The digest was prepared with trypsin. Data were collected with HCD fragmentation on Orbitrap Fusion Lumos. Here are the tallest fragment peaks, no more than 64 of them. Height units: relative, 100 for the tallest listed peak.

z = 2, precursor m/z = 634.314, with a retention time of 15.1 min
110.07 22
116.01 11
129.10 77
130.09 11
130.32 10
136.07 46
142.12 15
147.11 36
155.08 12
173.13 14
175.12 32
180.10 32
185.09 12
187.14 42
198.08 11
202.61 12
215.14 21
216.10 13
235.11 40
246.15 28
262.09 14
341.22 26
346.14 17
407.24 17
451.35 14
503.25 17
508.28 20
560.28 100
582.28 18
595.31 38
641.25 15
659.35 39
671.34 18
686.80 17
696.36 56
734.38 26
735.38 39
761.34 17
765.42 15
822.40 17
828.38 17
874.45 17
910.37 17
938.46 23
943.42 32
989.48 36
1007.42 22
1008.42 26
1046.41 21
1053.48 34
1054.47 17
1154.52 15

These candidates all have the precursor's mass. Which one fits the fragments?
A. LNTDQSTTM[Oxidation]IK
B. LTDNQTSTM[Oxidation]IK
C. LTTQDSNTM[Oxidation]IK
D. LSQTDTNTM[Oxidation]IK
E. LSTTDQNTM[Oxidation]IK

Option: B; peptide: LTDNQTSTM[Oxidation]IK.

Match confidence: 99%
Fragment ions:
ion	m/z
y1-18	129.10
y6	696.36
a2	187.14
y5	595.31
y9-64	989.48
y1	147.11
y9	1053.48
b9	1008.42
y8	938.46
b2	215.14
y4	508.28
y8-64	874.45
y3	407.24
y10	1154.52
y1-17	130.09